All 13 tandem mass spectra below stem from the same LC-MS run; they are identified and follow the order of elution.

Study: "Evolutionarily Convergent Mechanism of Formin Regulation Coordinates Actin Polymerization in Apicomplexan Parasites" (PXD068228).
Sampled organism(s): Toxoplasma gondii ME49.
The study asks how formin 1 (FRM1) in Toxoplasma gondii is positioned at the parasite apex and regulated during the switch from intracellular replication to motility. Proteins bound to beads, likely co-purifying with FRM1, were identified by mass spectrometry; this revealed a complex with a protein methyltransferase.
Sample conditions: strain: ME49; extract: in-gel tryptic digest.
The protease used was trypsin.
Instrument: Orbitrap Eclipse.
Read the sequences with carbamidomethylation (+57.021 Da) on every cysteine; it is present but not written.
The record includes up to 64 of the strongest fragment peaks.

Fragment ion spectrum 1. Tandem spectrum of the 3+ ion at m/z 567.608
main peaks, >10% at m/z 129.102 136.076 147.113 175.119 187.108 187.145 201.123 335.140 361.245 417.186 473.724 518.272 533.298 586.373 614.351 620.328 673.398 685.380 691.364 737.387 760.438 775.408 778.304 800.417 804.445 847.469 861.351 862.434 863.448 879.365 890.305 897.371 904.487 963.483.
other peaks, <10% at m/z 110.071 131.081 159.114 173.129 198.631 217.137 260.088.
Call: EAAAHSDGGTLASGDLTK [probable]
Cleavages seen: 6 of 17 | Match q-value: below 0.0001 | Organism: Toxoplasma gondii | Neutral mass: 1699.802 Da
Peak assignments:
* 147.113 = y1+
* 361.245 = y3+
* 533.298 = y5+
* 620.328 = y6+
* 691.364 = y7+
* 804.445 = y8+
* 897.371 = b10+
* 129.102 = y1-H2O+
* 879.365 = b10-H2O+
* 260.088 = internal SDG
* 110.071 = immonium H

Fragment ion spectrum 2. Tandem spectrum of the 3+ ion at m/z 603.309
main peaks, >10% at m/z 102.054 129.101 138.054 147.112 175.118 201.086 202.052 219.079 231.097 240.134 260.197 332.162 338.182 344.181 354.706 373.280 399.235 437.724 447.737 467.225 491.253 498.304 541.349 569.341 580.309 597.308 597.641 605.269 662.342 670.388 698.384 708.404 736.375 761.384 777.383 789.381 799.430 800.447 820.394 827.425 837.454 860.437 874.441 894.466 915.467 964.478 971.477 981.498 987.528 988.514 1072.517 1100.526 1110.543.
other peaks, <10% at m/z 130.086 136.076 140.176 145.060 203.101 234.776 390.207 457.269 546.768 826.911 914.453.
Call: RLEVAEESGEKIEYR [secure]
Cleavages seen: 12 of 14 | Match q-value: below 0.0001 | Organism: Toxoplasma gondii | Neutral mass: 1806.905 Da
Peak assignments:
* 175.118 = y1+
* 338.182 = y2+
* 467.225 = y3+
* 580.309 = y4+
* 708.404 = y5+
* 354.706 = y5++
* 837.454 = y6+
* 894.466 = y7+
* 447.737 = y7++
* 981.498 = y8+
* 491.253 = y8++
* 1110.543 = y9+
* 399.235 = b3+
* 498.304 = b4+
* 569.341 = b5+
* 698.384 = b6+
* 827.425 = b7+
* 914.453 = b8+
* 971.477 = b9+
* 1100.526 = b10+
* 964.478 = y8-NH3+
* 546.768 = y9-H2O++
* 662.342 = b12-H2O++
* 541.349 = a5+
* 670.388 = a6+
* 799.430 = a7+
* 597.308 = precursor-H2O+++
* 597.641 = precursor-NH3+++
* 145.060 = internal SG
* 201.086 = internal AE
* 102.054 = immonium E
* 136.076 = immonium Y

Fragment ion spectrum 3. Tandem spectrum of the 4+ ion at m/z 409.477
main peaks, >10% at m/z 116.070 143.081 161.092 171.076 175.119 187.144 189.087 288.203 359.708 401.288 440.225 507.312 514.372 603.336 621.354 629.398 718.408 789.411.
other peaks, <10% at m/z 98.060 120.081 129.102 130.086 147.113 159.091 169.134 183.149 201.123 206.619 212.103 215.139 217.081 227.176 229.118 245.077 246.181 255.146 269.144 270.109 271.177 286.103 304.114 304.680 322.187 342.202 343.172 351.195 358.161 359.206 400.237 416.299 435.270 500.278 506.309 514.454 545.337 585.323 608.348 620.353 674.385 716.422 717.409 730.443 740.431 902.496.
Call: ADRPPVPLDEEKLR [secure]
Cleavages seen: 11 of 13 | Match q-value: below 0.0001 | Organism: Toxoplasma gondii | Neutral mass: 1633.879 Da
Peak assignments:
* 175.119 = y1+
* 288.203 = y2+
* 416.299 = y3+
* 545.337 = y4+
* 674.385 = y5+
* 789.411 = y6+
* 902.496 = y7+
* 500.278 = y8++
* 343.172 = b3+
* 440.225 = b4+
* 269.144 = b5++
* 271.177 = y2-NH3+
* 212.103 = b4-NH3++
Probable co-eluting peptide: STDLLIR (2+), giving b2+ 189.087, b3+ 304.114, y3+ 401.288, y4+ 514.372, y5+ 629.398, y6+ 730.443

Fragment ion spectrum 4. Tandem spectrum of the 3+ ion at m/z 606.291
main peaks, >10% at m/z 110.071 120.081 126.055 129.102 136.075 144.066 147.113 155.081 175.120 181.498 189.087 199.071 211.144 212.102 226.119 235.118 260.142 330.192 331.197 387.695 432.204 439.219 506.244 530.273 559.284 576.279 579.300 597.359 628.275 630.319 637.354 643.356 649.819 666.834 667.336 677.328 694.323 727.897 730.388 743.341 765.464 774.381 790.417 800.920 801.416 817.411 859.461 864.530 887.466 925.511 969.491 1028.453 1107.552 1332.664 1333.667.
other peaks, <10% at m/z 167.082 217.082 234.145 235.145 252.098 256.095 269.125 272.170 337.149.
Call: DTGPNPQGYLPTHYEK [secure]
Cleavages seen: 9 of 15 | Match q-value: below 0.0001 | Organism: Toxoplasma gondii | Neutral mass: 1815.851 Da
Peak assignments:
* 147.113 = y1+
* 439.219 = y3+
* 576.279 = y4+
* 677.328 = y5+
* 774.381 = y6+
* 387.695 = y6++
* 887.466 = y7+
* 1107.552 = y9+
* 1332.664 = y11+
* 666.834 = y11++
* 217.082 = b2+
* 129.102 = y1-H2O+
* 199.071 = b2-H2O+
* 256.095 = b3-H2O+
* 189.087 = a2+
* 269.125 = internal GPN
* 628.275 = internal PTHYE
* 110.071 = immonium H
* 136.075 = immonium Y
* 667.336 = y11++ iso1
* 1333.667 = y11+ iso1

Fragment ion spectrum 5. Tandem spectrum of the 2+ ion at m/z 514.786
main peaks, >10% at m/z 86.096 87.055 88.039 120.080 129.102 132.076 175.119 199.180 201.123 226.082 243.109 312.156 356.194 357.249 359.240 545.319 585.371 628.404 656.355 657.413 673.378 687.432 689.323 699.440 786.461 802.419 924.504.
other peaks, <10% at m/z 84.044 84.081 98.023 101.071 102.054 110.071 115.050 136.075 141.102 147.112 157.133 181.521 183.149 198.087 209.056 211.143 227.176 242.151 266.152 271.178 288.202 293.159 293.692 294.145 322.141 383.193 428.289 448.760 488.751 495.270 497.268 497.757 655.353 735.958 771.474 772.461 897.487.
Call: NQLQWALR [secure]
Cleavages seen: 6 of 7 | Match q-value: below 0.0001 | Organism: Toxoplasma gondii | Neutral mass: 1027.557 Da
Peak assignments:
* 175.119 = y1+
* 288.202 = y2+
* 359.240 = y3+
* 545.319 = y4+
* 673.378 = y5+
* 786.461 = y6+
* 243.109 = b2+
* 356.194 = b3+
* 271.178 = y2-NH3+
* 656.355 = y5-NH3+
* 897.487 = y7-NH3+
* 226.082 = b2-NH3+
* 87.055 = a1+
* 242.151 = internal QL
* 84.044 = immonium Q-NH3
* 86.096 = immonium L/I
* 101.071 = immonium Q
Probable co-eluting peptide: ESLALSAPLK (2+), giving y1+ 147.112, y3+ 357.249, y4+ 428.289, y6+ 628.404, y7+ 699.440

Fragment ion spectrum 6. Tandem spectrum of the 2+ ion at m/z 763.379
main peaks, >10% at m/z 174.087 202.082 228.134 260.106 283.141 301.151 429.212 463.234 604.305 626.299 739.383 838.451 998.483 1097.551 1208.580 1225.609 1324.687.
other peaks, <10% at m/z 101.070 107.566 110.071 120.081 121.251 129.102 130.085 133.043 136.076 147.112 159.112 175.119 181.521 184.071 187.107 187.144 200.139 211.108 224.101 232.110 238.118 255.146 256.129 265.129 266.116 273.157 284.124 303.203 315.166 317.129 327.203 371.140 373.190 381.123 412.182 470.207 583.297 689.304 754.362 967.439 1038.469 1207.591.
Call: NSVQVCVLYCGVK [secure]
Cleavages seen: 10 of 12 | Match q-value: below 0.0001 | Organism: Toxoplasma gondii | Neutral mass: 1524.743 Da
Peak assignments:
* 147.112 = y1+
* 303.203 = y3+
* 463.234 = y4+
* 626.299 = y5+
* 739.383 = y6+
* 838.451 = y7+
* 998.483 = y8+
* 1097.551 = y9+
* 1225.609 = y10+
* 1324.687 = y11+
* 202.082 = b2+
* 301.151 = b3+
* 429.212 = b4+
* 129.102 = y1-H2O+
* 130.085 = y1-NH3+
* 1208.580 = y10-NH3+
* 184.071 = b2-H2O+
* 283.141 = b3-H2O+
* 284.124 = b3-NH3+
* 412.182 = b4-NH3+
* 174.087 = a2+
* 273.157 = a3+
* 159.112 = internal SV-CO
* 187.107 = internal SV
* 200.139 = internal VQ-CO
* 228.134 = internal VQ
* 232.110 = internal VC-CO
* 260.106 = internal VC
* 315.166 = internal SVQ
* 317.129 = internal CGV
* 327.203 = internal VQV
* 373.190 = internal CVL
* 381.123 = internal YCG
* 101.070 = immonium Q
* 133.043 = immonium C(cam)
* 136.076 = immonium Y

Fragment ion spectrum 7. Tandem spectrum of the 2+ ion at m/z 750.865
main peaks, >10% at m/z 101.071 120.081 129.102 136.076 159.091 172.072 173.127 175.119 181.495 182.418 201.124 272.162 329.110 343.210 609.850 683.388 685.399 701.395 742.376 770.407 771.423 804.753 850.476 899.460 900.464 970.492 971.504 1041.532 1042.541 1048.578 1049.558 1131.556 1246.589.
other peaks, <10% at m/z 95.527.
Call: DSGSLAAELQADAPR [probable]
Cleavages seen: 6 of 14 | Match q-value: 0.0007 | Organism: Toxoplasma gondii | Neutral mass: 1499.715 Da
Peak assignments:
* 175.119 = y1+
* 343.210 = y3+
* 770.407 = y7+
* 899.460 = y8+
* 970.492 = y9+
* 1041.532 = y10+
* 329.110 = b4-H2O+
* 272.162 = internal SLA
* 101.071 = immonium Q

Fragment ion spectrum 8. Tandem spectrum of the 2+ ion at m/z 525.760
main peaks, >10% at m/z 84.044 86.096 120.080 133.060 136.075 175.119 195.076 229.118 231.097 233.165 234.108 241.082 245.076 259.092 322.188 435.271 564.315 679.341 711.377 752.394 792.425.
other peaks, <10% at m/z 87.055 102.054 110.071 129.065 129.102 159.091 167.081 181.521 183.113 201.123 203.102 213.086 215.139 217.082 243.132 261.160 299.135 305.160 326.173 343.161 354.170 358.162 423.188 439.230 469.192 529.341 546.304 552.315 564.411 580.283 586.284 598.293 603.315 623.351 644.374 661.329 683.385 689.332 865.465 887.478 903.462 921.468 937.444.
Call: EELDELFR [secure]
Cleavages seen: 7 of 7 | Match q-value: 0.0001 | Organism: Toxoplasma gondii | Neutral mass: 1049.505 Da
Peak assignments:
* 175.119 = y1+
* 322.188 = y2+
* 435.271 = y3+
* 564.315 = y4+
* 679.341 = y5+
* 792.425 = y6+
* 921.468 = y7+
* 259.092 = b2+
* 305.160 = y2-NH3+
* 546.304 = y4-H2O+
* 661.329 = y5-H2O+
* 903.462 = y7-H2O+
* 241.082 = b2-H2O+
* 354.170 = b3-H2O+
* 469.192 = b4-H2O+
* 102.054 = a1+
* 231.097 = a2+
* 201.123 = internal LD-CO
* 215.139 = internal EL-CO
* 217.082 = internal DE-CO
* 229.118 = internal LD
* 233.165 = internal LF-CO
* 243.132 = internal EL
* 245.076 = internal DE
* 261.160 = internal LF
* 358.162 = internal ELD
* 84.044 = immonium E-H2O
* 86.096 = immonium L/I
* 120.080 = immonium F
Probable co-eluting peptide: RGEGPTLIEALTYR (3+), giving y3+ 439.230, y4+ 552.315, b6+ 598.293, y5+ 623.351, b7+ 711.377, y6+ 752.394

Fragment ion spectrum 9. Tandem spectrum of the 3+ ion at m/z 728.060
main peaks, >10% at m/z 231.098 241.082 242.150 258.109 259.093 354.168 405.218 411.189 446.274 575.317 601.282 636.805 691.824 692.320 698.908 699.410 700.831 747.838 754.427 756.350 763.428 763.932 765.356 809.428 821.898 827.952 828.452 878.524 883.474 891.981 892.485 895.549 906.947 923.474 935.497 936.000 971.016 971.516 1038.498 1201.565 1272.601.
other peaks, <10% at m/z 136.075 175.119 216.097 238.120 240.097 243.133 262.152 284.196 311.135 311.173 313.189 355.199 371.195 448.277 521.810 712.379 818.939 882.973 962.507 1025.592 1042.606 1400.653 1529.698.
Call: AGLASQEEPSAVFPTIVGRPR [probable]
Cleavages seen: 9 of 20 | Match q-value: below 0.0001 | Organism: Toxoplasma gondii | Neutral mass: 2181.158 Da
Peak assignments:
* 175.119 = y1+
* 895.549 = y8+
* 448.277 = y8++
* 1042.606 = y9+
* 521.810 = y9++
* 698.908 = y13++
* 763.428 = y14++
* 827.952 = y15++
* 891.981 = y16++
* 935.497 = y17++
* 971.016 = y18++
* 242.150 = b3+
* 313.189 = b4+
* 878.524 = y8-NH3+
* 1025.592 = y9-NH3+
* 754.427 = y14-H2O++
* 818.939 = y15-H2O++
* 882.973 = y16-H2O++
* 883.474 = y16-NH3++
* 962.507 = y18-NH3++
* 355.199 = internal PSAV
* 405.218 = internal SAVF
* 699.410 = y13++ iso1
* 763.932 = y14++ iso1
* 828.452 = y15++ iso1
* 892.485 = y16++ iso1
* 936.000 = y17++ iso1
* 971.516 = y18++ iso1
Probable co-eluting peptide: EELGLIEQAYDNPHEALSR (3+), giving b2+ 259.093, y2+ 262.152, y4+ 446.274, y5+ 575.317, y6+ 712.379, y7+ 809.428, y8+ 923.474, y9+ 1038.498, y10+ 1201.565, y11+ 1272.601, y12+ 1400.653, y13+ 1529.698

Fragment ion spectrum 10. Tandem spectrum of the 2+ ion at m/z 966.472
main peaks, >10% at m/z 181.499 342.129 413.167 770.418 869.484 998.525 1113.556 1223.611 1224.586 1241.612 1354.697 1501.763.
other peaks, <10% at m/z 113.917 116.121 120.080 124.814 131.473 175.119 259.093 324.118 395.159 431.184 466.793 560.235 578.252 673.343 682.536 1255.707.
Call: EETAFLQDEVPGAELQR [secure]
Cleavages seen: 9 of 16 | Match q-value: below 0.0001 | Organism: Toxoplasma gondii | Neutral mass: 1930.929 Da
Peak assignments:
* 175.119 = y1+
* 770.418 = y7+
* 869.484 = y8+
* 998.525 = y9+
* 1113.556 = y10+
* 1241.612 = y11+
* 1354.697 = y12+
* 1501.763 = y13+
* 259.093 = b2+
* 578.252 = b5+
* 1223.611 = y11-H2O+
* 1224.586 = y11-NH3+
* 342.129 = b3-H2O+
* 413.167 = b4-H2O+
* 560.235 = b5-H2O+
* 120.080 = immonium F

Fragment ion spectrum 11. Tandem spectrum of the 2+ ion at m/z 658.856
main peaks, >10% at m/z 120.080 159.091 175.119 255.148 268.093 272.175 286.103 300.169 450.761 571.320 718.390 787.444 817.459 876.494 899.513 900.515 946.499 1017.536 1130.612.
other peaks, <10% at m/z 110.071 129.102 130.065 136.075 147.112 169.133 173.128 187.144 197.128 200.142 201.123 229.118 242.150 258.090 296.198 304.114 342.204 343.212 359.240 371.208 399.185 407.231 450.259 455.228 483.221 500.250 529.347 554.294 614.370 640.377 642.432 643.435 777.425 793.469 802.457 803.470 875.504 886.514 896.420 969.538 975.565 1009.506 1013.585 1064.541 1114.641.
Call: WLAEVFPVAER [secure]
Cleavages seen: 7 of 10 | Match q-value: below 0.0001 | Organism: Toxoplasma gondii | Neutral mass: 1315.697 Da
Peak assignments:
* 175.119 = y1+
* 571.320 = y5+
* 718.390 = y6+
* 817.459 = y7+
* 946.499 = y8+
* 1017.536 = y9+
* 1130.612 = y10+
* 300.169 = b2+
* 371.208 = b3+
* 500.250 = b4+
* 554.294 = y5-NH3+
* 272.175 = a2+
* 343.212 = a3+
* 120.080 = immonium F
* 159.091 = immonium W

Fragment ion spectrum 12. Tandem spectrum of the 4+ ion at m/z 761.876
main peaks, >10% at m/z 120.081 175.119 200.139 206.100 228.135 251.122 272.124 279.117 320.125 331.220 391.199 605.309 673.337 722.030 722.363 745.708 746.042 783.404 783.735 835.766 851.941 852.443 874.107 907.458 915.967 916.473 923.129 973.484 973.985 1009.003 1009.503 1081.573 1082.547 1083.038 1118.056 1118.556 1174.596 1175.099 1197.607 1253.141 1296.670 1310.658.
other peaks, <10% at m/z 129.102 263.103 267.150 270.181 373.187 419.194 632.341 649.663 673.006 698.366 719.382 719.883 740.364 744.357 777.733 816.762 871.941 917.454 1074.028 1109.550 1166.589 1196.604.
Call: MFFDGVLAFADQHQQQAEATLHLDRR [probable]
Cleavages seen: 11 of 25 | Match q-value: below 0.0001 | Organism: Toxoplasma gondii | Neutral mass: 3043.475 Da
Peak assignments:
* 175.119 = y1+
* 331.220 = y2+
* 719.382 = y12++
* 851.941 = y14++
* 915.967 = y15++
* 973.484 = y16++
* 1009.003 = y17++
* 673.006 = y17+++
* 1082.547 = y18++
* 722.030 = y18+++
* 1118.056 = y19++
* 745.708 = y19+++
* 1174.596 = y20++
* 279.117 = b2+
* 907.458 = y15-NH3++
* 1074.028 = y18-NH3++
* 1109.550 = y19-NH3++
* 251.122 = a2+
* 270.181 = internal GVL
* 272.124 = internal DGV
* 320.125 = internal FDG
* 419.194 = internal FDGV
* 120.081 = immonium F
* 673.337 = y17+++ iso1
* 719.883 = y12++ iso1
* 852.443 = y14++ iso1
* 916.473 = y15++ iso1
* 973.985 = y16++ iso1
* 1009.503 = y17++ iso1

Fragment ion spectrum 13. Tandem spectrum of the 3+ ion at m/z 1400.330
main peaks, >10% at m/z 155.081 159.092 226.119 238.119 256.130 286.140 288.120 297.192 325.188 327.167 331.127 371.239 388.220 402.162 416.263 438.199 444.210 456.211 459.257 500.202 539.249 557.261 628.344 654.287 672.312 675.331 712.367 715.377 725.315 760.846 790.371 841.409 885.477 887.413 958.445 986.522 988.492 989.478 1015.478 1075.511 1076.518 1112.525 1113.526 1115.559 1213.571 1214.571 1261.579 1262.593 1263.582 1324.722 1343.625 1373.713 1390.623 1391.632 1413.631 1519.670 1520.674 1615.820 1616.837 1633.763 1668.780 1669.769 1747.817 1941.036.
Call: TLRPEDEFSWEELNSEAVLGDLPSAAETPGAPDSEAPGSK [probable]
Cleavages seen: 19 of 39 | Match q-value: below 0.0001 | Organism: Toxoplasma gondii | Neutral mass: 4197.968 Da
Peak assignments:
* 388.220 = y4+
* 459.257 = y5+
* 675.331 = y7+
* 790.371 = y8+
* 887.413 = y9+
* 444.210 = y9++
* 958.445 = y10+
* 1015.478 = y11+
* 1112.525 = y12+
* 1213.571 = y13+
* 1413.631 = y15+
* 1668.780 = y18+
* 371.239 = b3+
* 712.367 = b6+
* 841.409 = b7+
* 988.492 = b8+
* 1075.511 = b9+
* 1261.579 = b10+
* 1390.623 = b11+
* 1519.670 = b12+
* 286.140 = y6-NH3++
* 226.119 = internal PGA
* 238.119 = internal PSA-H2O
* 256.130 = internal PSA
* 288.120 = internal SEA
* 327.167 = internal PSAA
* 331.127 = internal NSE
* 402.162 = internal NSEA
* 438.199 = internal PGAPD
* 456.211 = internal PSAAE
* 500.202 = internal PDSEA
* 557.261 = internal PSAAET
* 159.092 = immonium W
* 1113.526 = y12+ iso1
* 1214.571 = y13+ iso1
* 1262.593 = b10+ iso1
* 1391.632 = b11+ iso1